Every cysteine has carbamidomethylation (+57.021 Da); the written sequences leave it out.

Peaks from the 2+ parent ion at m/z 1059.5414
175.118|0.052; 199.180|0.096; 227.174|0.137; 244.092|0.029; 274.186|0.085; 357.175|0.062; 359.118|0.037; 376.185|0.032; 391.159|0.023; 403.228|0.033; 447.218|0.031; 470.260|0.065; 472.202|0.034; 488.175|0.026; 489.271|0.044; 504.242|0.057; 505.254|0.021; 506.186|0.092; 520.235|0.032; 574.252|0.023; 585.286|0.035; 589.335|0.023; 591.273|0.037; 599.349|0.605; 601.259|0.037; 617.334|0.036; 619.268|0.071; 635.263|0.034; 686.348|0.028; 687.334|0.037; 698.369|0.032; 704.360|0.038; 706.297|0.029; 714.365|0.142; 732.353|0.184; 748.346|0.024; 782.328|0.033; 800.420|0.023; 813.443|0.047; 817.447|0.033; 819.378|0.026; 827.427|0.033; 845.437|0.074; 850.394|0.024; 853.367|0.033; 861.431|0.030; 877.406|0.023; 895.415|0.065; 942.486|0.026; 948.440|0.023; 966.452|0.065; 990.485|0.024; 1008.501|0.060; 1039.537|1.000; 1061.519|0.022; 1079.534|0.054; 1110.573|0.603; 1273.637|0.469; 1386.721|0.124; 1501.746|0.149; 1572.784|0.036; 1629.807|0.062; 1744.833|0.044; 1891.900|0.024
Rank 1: ILFDGADLYAPEVDPVEVR (confident)
Modified residues: none
Chemical formula: C97H148N22O31
Error: +0.1 ppm
Share of listed intensity explained: 77%
Cleavages seen: 15 of 18
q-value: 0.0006
What each peak is: {"175.118": "y1", "199.180": "a2", "227.174": "b2", "244.092": "internal-DGA", "274.186": "y2", "357.175": "internal-GADL", "359.118": "internal-DGAD", "376.185": "internal-LFD", "391.159": "internal-FDGA", "403.228": "y3", "489.271": "b4", "599.349": "y5", "704.360": "a7", "732.353": "b7", "813.443": "y7", "817.447": "a8", "827.427": "b8-H2O", "845.437": "b8", "942.486": "y8", "990.485": "b9-H2O", "1008.501": "b9", "1039.537": "y9", "1061.519": "b10-H2O", "1079.534": "b10", "1110.573": "y10", "1273.637": "y11", "1386.721": "y12", "1501.746": "y13", "1572.784": "y14", "1629.807": "y15", "1744.833": "y16", "1891.900": "y17"}

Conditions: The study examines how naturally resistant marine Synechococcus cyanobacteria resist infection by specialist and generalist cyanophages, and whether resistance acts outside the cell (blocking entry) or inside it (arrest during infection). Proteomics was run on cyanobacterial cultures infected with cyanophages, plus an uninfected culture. The sample: organism: Synechococcus; treatment: cyanophage infection. Proteolytic enzyme: trypsin. Spectra from Q Exactive, fragmentation method HCD.